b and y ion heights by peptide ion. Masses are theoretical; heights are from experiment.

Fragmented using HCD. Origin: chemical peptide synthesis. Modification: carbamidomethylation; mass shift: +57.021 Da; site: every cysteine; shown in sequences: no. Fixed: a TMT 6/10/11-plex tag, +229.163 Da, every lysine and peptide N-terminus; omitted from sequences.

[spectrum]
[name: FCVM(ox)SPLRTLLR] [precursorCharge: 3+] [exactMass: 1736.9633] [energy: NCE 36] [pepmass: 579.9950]
Ion m/z  int  label
175.119  999  y1
288.203  42  y2
377.239  250  b1
401.287  83  y3
434.790  375  y7(2+)
478.306  125  y8(2+)
502.335  208  y4
537.269  541  b2
636.338  500  b3
669.349  42  b9(2+)
725.891  166  b10(2+)
782.433  166  b11(2+)
870.405  83  b5

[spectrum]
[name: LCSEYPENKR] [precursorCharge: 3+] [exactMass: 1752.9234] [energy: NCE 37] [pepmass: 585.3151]
Ion m/z  int  label
175.119  290  y1
266.692  40  y2(2+)
323.714  300  y3(2+)
343.254  210  b1
436.761  210  y5(2+)
503.285  190  b2
518.293  579  y6(2+)
532.377  20  y2
582.814  40  y7(2+)
590.317  260  b3
626.330  80  y8(2+)
646.420  80  y3
706.346  410  y9(2+)
719.360  999  b4
775.462  30  y4
790.413  280  b9(2+)
872.515  280  y5
882.423  380  b5
1035.578  90  y6
1108.518  90  b7
1164.621  30  y7
1222.561  20  b8
1251.653  60  y8
1411.684  30  y9

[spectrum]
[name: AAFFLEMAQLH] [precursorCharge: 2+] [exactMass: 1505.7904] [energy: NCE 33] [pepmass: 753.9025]
Ion m/z  int  label
156.077  999  y1
269.161  280  y2
301.207  70  b1
372.244  110  b2
397.219  40  y3
468.257  50  y4
519.313  180  b3
599.297  20  y5
666.381  340  b4
779.465  260  b5
908.508  659  b6
1039.548  250  b7
1110.586  280  b8
1238.644  240  b9
1351.728  60  b10

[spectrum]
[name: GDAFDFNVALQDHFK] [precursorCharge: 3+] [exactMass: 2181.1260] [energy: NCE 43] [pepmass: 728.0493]
Ion m/z  int  label
287.192  53  b1
330.705  159  y3(2+)
376.276  648  y1
388.219  32  y4(2+)
402.219  361  b2
473.256  330  b3
508.790  21  y6(2+)
523.344  606  y2
620.324  223  b4
660.403  255  y3
735.351  999  b5
775.430  96  y4
882.419  223  b6
903.489  32  y5
996.462  383  b7
1016.573  32  y6
1087.610  32  y7
1095.531  53  b8
1166.568  42  b9

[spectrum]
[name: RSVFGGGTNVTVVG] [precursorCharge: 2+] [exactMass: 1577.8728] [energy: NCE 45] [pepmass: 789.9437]
Ion m/z  int  label
175.108  80  y2
386.271  70  b1
445.756  110  b7(2+)
496.280  230  b8(2+)
553.301  999  b9(2+)
572.372  30  b3
588.335  10  y6
602.835  70  b10(2+)
653.359  10  b11(2+)
719.440  30  b4
776.462  30  b5
833.483  40  b6
890.505  90  b7
991.552  110  b8
1105.595  350  b9
1106.584  110  y12
1204.664  10  b10

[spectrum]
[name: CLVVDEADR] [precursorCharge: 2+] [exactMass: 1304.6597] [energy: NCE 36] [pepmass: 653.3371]
Ion m/z  int  label
175.119  999  y1
290.146  30  y2
361.183  310  y3
390.201  460  b1
490.226  949  y4
503.285  400  b2
602.353  699  b3
605.253  90  y5
701.422  290  b4
704.321  150  y6
803.389  190  y7
816.449  959  b5
916.473  260  y8
945.491  310  b6
1016.528  110  b7
1131.555  370  b8

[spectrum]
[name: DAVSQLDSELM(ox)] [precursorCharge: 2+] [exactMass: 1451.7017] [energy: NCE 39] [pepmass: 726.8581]
Ion m/z  int  label
166.053  999  y1
279.137  410  y2
345.197  809  b1
416.234  509  b2
515.303  579  b3
602.335  320  b4
730.393  490  b5
843.477  110  b6
958.504  260  b7
1045.536  100  b8
1174.579  70  b9

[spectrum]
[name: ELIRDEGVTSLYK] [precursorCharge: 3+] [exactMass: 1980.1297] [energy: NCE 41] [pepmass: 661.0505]
Ion m/z  int  label
270.173  10  y2(2+)
359.213  370  b1
371.245  90  b4(2+)
376.276  779  y1
420.755  30  y5(2+)
428.758  320  b5(2+)
472.297  470  b2
493.279  190  b6(2+)
521.790  180  b7(2+)
539.339  999  y2
563.321  20  y8(2+)
571.324  90  b8(2+)
585.381  410  b3
621.848  110  b9(2+)
652.423  270  y3
665.364  250  b10(2+)
698.885  50  y10(2+)
721.906  120  b11(2+)
739.455  370  y4
741.482  70  b4
755.427  30  y11(2+)
803.438  60  b12(2+)
811.969  100  y12(2+)
840.503  509  y5
856.509  80  b5
939.571  30  y6
985.552  60  b6
996.593  120  y7
1042.573  60  b7
1125.635  100  y8
1141.641  30  b8
1240.662  50  y9
1242.689  40  b9
1329.721  60  b10
1396.763  20  y10
1442.805  40  b11
1605.869  20  b12
1622.932  10  y12

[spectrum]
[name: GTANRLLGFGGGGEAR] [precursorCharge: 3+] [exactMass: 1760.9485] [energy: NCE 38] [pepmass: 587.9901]
Ion m/z  int  label
175.119  475  y1
246.156  999  y2
287.192  25  b1
365.214  225  b5(2+)
388.239  100  b2
421.756  50  b6(2+)
459.276  150  b3
478.298  50  b7(2+)
489.242  25  y5
506.809  50  b8(2+)
546.263  50  y6
573.319  125  b4
580.343  50  b9(2+)
603.284  200  y7
608.854  50  b10(2+)
637.364  50  b11(2+)
665.875  75  b12(2+)
694.386  175  b13(2+)
750.353  75  y8
758.907  425  b14(2+)
794.426  100  b15(2+)
807.374  225  y9
920.458  100  y10
1033.542  50  y11

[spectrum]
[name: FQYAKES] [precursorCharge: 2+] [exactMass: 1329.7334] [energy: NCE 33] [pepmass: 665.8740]
Ion m/z  int  label
377.239  559  b1
505.297  470  b2
548.831  500  b5(2+)
592.350  260  y3
613.353  999  b6(2+)
663.387  390  y4
668.361  300  b3
739.398  210  b4
826.451  420  y5
954.509  519  y6

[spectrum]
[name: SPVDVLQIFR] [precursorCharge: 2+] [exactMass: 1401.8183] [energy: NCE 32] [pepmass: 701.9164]
Ion m/z  int  label
175.119  375  y1
317.202  874  b1
628.350  874  b4
727.419  375  b5
775.482  874  y6
840.503  250  b6
968.561  250  b7
1081.646  125  b8
1086.631  999  y9

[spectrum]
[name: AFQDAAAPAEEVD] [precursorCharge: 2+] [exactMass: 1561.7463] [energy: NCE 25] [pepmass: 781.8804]
Ion m/z  int  label
134.045  20  y1
233.113  60  y2
362.156  20  y3
491.198  10  y4
576.334  10  b3
659.288  250  y6
691.361  40  b4
730.325  50  y7
762.398  50  b5
833.435  240  b6
904.473  999  b7
1072.562  40  b9
1201.605  60  b10
1330.648  60  b11

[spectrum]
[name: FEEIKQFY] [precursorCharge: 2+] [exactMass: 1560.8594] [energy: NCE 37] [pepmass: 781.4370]
Ion m/z  int  label
182.081  50  y1
329.150  20  y2
377.239  320  b1
506.281  410  b2
553.337  360  b5(2+)
617.366  440  b6(2+)
635.324  999  b3
690.900  170  b7(2+)
748.408  480  b4
814.466  390  y4
927.550  190  y5
1056.593  130  y6
1105.666  30  b5
1185.635  220  y7